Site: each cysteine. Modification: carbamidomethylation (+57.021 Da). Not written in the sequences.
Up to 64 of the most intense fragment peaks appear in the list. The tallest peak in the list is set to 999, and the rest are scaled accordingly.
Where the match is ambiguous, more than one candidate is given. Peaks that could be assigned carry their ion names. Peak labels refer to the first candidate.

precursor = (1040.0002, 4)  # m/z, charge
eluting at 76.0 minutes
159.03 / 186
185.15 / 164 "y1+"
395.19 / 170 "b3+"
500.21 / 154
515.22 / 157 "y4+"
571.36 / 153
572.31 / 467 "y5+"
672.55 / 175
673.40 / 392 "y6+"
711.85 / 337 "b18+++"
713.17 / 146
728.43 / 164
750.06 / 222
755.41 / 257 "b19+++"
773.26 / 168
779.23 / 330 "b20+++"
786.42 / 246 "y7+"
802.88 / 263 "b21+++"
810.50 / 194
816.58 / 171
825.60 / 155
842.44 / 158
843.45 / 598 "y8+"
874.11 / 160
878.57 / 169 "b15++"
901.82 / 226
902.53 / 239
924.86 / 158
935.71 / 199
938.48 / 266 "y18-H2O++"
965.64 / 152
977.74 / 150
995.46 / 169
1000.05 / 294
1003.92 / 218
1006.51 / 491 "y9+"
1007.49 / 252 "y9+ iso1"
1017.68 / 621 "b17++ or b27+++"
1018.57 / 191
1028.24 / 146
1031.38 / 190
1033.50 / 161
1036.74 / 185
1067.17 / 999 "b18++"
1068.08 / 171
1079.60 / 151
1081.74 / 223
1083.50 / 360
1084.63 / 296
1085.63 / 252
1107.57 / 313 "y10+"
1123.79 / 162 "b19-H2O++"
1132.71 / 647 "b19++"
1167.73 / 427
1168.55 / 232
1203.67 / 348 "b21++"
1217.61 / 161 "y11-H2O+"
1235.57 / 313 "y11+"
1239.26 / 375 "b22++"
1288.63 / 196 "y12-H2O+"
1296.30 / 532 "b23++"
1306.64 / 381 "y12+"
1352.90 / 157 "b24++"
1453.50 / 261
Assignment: CPHPLTFDVNNPLHLDYVMAAANLFAQTYGLTGSQDR[Label:13C(6)15N(4)] [0.99]
Mods: a heavy SILAC label on R37; Calculated mass: 4155.9810 Da; Mass error: -2.2 ppm; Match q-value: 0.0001; Source protein: Ubiquitin-like modifier-activating enzyme 1 (UBA1, P22314); Measured neutral mass: 4155.972 Da; Order not fixed by the main ion series: C1-H3, P4-L15, D16-V18, S34-D36

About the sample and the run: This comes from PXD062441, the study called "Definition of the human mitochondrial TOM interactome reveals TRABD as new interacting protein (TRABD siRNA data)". Source species: Homo sapiens. The sample: strain: HEK293 Flp-In T-REx; material: whole cell lysate; medium: SILAC DMEM high glucose with 10% dialyzed FBS; time: 72 h after siRNA transfection; silac mix: TRABD siRNA versus non-targeting siRNA. Proteolysis: trypsin. Acquisition details: instrument Orbitrap Ascend, fragmentation HCD. The fragment scans are low resolution (about ±0.5 m/z).